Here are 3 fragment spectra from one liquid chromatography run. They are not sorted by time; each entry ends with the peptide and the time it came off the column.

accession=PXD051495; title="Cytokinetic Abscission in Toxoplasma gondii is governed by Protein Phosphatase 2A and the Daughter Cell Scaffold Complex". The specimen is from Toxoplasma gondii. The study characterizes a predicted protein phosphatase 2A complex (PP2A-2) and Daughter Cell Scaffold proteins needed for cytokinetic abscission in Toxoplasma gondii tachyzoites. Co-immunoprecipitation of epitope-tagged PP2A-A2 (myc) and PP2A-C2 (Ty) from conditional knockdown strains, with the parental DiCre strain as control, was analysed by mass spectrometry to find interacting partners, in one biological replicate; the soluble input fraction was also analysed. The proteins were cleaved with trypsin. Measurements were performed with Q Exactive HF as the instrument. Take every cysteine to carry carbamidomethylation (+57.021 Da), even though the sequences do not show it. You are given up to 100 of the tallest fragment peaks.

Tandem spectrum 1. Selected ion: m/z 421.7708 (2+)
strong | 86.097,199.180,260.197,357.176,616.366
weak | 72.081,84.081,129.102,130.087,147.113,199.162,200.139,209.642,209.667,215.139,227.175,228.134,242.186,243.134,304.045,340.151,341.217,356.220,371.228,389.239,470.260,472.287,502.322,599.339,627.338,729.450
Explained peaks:
mz,ion
147.113,y1
260.197,y2
389.239,y3
502.322,y4
616.366,y5
729.450,y6
227.175,b2
341.217,b3
129.102,y1-18
130.087,y1-17
242.186,y2-18
371.228,y3-18
599.339,y5-17
356.220,y6-18^2
199.180,a2
200.139,internal IN-28
215.139,internal IE-28
228.134,internal IN
243.134,internal IE
357.176,internal NIE
470.260,internal INIE
84.081,immonium K-17
86.097,immonium L/I
Putative peptide: LINIELK (confident)
Elution time: 49.0 minutes

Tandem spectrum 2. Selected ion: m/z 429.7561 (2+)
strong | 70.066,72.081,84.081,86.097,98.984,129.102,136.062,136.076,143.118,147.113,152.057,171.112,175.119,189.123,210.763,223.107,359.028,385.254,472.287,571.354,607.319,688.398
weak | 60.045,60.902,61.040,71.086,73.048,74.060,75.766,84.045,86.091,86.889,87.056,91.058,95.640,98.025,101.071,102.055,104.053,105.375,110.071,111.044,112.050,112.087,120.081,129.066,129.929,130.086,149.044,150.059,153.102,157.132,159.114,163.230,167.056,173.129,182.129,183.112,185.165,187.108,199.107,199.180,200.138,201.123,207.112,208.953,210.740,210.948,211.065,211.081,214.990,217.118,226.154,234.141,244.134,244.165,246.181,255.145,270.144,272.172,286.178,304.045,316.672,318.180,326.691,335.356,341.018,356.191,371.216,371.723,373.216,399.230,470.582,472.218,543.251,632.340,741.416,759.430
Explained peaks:
mz,ion
175.119,y1
272.172,y2
385.254,y3
472.287,y4
571.354,y5
286.178,y5^2
759.430,y7
187.108,b2
255.145,y2-17
741.416,y7-18
371.216,y7-18^2
270.144,b3-18
159.114,a2
60.045,immonium S
70.066,immonium P
72.081,immonium V
74.060,immonium T
86.097,immonium L/I
112.087,immonium R-17
Putative peptide: VSTVSLPR (confident)
Elution time: 26.0 minutes

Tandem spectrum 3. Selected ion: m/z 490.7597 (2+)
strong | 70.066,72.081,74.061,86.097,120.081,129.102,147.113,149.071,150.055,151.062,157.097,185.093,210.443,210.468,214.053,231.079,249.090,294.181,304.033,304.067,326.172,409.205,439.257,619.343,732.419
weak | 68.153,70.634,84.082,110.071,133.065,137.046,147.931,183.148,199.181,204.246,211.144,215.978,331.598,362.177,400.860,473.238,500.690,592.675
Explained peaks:
mz,ion
147.113,y1
294.181,y2
409.205,y3
619.343,y5
249.090,b2
362.177,b3
129.102,y1-18
185.093,b2-64
231.079,b2-18
74.061,a1
183.148,internal LP-28
211.144,internal LP
326.172,internal PLD
439.257,internal LPLD
473.238,internal PLDF
70.066,immonium P
84.082,immonium K-17
86.097,immonium L/I
120.081,immonium F
Putative peptide: TM[Oxidation]LPLDFK (confident)
Elution time: 53.2 minutes